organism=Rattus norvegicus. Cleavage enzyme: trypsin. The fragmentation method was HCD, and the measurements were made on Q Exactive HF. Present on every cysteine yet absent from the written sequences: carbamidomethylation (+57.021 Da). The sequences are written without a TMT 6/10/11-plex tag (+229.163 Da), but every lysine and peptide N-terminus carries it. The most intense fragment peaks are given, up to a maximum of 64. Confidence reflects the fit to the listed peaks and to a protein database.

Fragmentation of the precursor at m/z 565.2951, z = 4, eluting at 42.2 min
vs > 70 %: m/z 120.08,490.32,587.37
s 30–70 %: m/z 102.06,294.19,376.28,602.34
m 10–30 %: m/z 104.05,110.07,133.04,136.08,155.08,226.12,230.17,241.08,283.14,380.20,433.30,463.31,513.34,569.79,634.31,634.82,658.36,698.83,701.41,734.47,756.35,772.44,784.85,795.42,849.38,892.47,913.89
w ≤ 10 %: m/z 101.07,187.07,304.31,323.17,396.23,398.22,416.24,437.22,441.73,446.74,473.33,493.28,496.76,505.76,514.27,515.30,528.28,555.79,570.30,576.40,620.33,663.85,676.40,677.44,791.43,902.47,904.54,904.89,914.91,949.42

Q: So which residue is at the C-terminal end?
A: Lysine, i.e. K.

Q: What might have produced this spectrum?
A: LGSDVACSLAYTDYHK (99%)

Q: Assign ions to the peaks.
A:
y1 376.28
y2 513.34
y3 676.40
y4 791.43
y5 892.47
y5^2 446.74
y6^2 528.28
y8^2 620.33
y9^2 663.85
b4 602.34
b5 701.41
b6 772.44
immonium H 110.07
immonium C(cam) 133.04
immonium Y 136.08
intact tag 230.17

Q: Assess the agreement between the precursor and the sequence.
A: Calculation gives m/z 565.2936, hence an error of +2.6 ppm.

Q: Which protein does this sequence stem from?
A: 2-hydroxyacyl-CoA lyase 2 (Ilvbl, A6K931), residues 602 to 617 (not unique: other genes encoding it, 1).

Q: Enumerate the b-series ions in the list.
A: b4, b5 and b6.